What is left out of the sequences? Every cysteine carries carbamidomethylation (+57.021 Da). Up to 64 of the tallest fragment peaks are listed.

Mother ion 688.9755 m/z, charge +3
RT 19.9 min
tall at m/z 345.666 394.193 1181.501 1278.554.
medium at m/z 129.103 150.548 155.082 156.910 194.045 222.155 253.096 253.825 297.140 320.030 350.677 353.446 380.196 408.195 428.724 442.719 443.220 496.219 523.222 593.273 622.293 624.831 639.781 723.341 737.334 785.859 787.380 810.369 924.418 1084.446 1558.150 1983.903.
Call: DKHDPPPPPCNSTVDCTK
ID confidence: 0.99
Next best: nothing close
Mods: only the fixed ones; Theoretical neutral mass: 2063.9041 Da; Precursor mass error: +0.3 ppm; Cleavages seen: 12 of 17; Protein match: Pre-mRNA-processing factor 39 isoform X1 (LOC113504863, A0A7E5WSK8); Protein positions: 924-941
Fragment annotation: 408.195 y3; 523.222 y4; 622.293 y5; 723.341 y6; 810.369 y7; 924.418 y8; 1084.446 y9; 1181.501 y10; 1278.554 y11; 639.781 y11^2; 496.219 b4; 593.273 b5; 297.140 b5^2; 345.666 b6^2; 787.380 b7; 394.193 b7^2; 442.719 b8^2; 129.103 y1-H2O; 253.096 int HD

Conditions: Sample organism: Trichoplusia ni. Conditions of this sample: strain: High Five cells; material: purified recombinant human UBR4/KCMF1/CALM1 complex with copurified insect proteins; extract: HisTrap affinity and size-exclusion purification. Digestion enzyme: trypsin. Which instrument and fragmentation? Orbitrap Exploris 480 and HCD.